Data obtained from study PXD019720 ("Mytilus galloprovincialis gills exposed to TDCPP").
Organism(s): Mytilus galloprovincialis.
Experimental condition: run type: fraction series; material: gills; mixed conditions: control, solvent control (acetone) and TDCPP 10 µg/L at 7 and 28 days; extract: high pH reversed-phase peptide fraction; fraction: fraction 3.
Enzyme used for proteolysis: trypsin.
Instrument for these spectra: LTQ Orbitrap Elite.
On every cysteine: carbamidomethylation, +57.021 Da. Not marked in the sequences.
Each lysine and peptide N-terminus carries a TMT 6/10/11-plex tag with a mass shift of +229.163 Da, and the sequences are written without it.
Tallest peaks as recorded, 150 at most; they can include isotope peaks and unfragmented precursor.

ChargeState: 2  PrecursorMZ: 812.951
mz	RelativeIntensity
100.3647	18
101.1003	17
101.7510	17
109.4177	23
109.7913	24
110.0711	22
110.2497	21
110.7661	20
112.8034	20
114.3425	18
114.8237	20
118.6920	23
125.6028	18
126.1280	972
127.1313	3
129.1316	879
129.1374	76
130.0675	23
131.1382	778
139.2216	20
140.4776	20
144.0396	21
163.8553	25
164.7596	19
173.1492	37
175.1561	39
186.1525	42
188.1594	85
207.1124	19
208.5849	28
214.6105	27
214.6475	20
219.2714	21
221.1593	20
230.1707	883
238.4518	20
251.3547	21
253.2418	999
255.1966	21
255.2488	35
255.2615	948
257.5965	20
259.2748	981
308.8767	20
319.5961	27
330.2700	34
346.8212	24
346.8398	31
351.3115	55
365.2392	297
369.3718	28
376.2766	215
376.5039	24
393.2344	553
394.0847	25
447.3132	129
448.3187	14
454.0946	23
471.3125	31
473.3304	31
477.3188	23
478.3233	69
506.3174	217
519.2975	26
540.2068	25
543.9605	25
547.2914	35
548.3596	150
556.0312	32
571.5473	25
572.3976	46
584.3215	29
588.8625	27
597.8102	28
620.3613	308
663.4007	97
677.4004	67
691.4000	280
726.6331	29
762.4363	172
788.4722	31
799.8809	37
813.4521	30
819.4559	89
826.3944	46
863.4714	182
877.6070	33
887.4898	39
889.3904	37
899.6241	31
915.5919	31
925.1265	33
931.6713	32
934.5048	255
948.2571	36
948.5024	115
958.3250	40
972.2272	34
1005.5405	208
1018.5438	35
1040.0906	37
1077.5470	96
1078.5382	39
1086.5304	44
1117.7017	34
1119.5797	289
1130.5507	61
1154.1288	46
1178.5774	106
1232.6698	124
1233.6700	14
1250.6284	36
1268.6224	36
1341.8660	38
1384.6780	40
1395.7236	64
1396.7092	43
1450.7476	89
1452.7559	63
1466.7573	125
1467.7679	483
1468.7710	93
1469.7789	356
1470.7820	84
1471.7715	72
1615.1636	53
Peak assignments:
* 376.28 = y1 +K
* 447.31 = y2 +A
* 548.36 = y3 +T
* 677.40 = y4 +E
* 863.47 = y6 +GE
* 934.50 = y7 +A
* 1005.54 = y8 +A
* 1119.58 = y9 +N
* 1232.67 = y10 +I
* 393.23 = b1 +Y
* 506.32 = b2 +I
* 620.36 = b3 +N
* 691.40 = b4 +A
* 762.44 = b5 +A
* 819.46 = b6 +G
* 948.50 = b7 +E
* 1077.55 = b8 +E
* 1178.58 = b9 +T
* 365.24 = a1
* 478.32 = a2
* 663.40 = a4
* 230.17 = cleaved tag
* 126.13 = reporter
* 127.13 = reporter
* 129.13 = reporter
* 129.14 = reporter
* 131.14 = reporter
* 448.32 = y2+i
* 1233.67 = y10+i
Plausible peptides:
1. YINAAGEETAK (confidence 99%)
Monoisotopic mass: 1623.8874 Da
Intensity explained: 52%
Cleavages seen: 10 of 10
Organism: Mytilus galloprovincialis
Precursor neutral mass: 1623.887 Da
Stretches of unproven order: none